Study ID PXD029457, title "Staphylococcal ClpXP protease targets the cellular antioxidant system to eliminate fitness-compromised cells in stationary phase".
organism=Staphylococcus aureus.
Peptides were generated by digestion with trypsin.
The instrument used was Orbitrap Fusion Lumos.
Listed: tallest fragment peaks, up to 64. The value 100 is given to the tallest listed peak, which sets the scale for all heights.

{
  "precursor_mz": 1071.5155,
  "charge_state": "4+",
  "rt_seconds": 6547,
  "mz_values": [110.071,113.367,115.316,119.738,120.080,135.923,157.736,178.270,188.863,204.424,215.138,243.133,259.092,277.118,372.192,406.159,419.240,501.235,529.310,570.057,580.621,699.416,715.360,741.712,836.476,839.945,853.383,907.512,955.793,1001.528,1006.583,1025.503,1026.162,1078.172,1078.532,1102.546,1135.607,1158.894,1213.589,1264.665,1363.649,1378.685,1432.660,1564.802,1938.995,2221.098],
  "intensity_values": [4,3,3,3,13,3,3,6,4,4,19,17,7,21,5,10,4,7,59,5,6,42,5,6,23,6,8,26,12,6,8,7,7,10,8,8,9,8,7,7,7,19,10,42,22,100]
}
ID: ELFEEYGAISAPIHDENFPGQTC[+57.0215]ISVNEEVAHGIPSK[+42.0106]R
P(correct): 40%
Ion assignments: {"y4": 529.310, "y6": 699.416, "y7": 836.476, "y8": 907.512, "y9": 1006.583, "y10": 1135.607, "y11": 1264.665, "y12": 1378.685, "y14": 1564.802, "y17": 1938.995, "y20": 2221.098, "y24++": 1363.649, "b2": 243.133, "y18-NH3++": 1025.503, "y20-NH3++": 1102.546, "b3-H2O": 372.192, "b4-H2O": 501.235, "a2": 215.138, "internal EE": 259.092, "internal FE": 277.118, "internal FEE": 406.159, "internal APIH": 419.240, "imm(H)": 110.071, "imm(F)": 120.080}